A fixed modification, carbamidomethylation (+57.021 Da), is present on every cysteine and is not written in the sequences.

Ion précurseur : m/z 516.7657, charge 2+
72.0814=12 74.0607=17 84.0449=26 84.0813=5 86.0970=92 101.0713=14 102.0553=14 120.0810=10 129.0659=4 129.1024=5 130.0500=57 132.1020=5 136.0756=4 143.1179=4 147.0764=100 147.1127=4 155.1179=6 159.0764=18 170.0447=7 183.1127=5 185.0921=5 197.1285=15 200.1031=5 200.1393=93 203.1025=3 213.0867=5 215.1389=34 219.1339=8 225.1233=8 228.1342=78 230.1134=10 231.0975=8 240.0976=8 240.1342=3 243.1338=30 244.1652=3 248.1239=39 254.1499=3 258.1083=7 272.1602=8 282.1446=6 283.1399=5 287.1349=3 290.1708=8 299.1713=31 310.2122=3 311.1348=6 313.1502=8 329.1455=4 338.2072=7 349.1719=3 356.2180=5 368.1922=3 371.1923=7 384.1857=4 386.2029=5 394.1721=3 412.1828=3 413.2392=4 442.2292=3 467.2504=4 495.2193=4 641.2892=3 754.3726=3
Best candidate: ELLEQATTQ, 98%
PTMs: none
Matched intensity: 57%
Protein: Phosphoglycerate kinase (pgk, B5Y8I0)
Termini: one end was not made by the enzyme
Order not shown by the fragments: E1-L2, E4-A6
Annotated peaks: 147.0764 is y1, 248.1239 is y2, 349.1719 is y3, 243.1338 is b2, 356.2180 is b3, 129.0659 is y1-18, 130.0500 is y1-17, 230.1134 is y2-18, 231.0975 is y2-17, 225.1233 is b2-18, 338.2072 is b3-18, 467.2504 is b4-18, 102.0553 is a1, 215.1389 is a2, 185.0921 is int TT-18, 200.1031 is int QA, 203.1025 is int TT, 240.0976 is int EQ-18, 258.1083 is int EQ, 311.1348 is int EQA-18, 329.1455 is int EQA, 371.1923 is int LEQ, 442.2292 is int LEQA, 74.0607 is immonium T, 84.0449 is immonium E-18, 86.0970 is immonium L/I, 101.0713 is immonium Q

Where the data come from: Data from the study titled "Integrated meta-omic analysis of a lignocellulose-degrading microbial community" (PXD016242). Experimental condition: organism: SEM1b microbial consortium (Ruminiclostridium thermocellum, Coprothermobacter proteolyticus, Methanothermobacter thermautotrophicus and others); material: cells from culture; medium: spruce cellulose medium; time: 38 h. The enzyme used for digestion was trypsin. MS2 spectra: HCD, acquired on Q Exactive.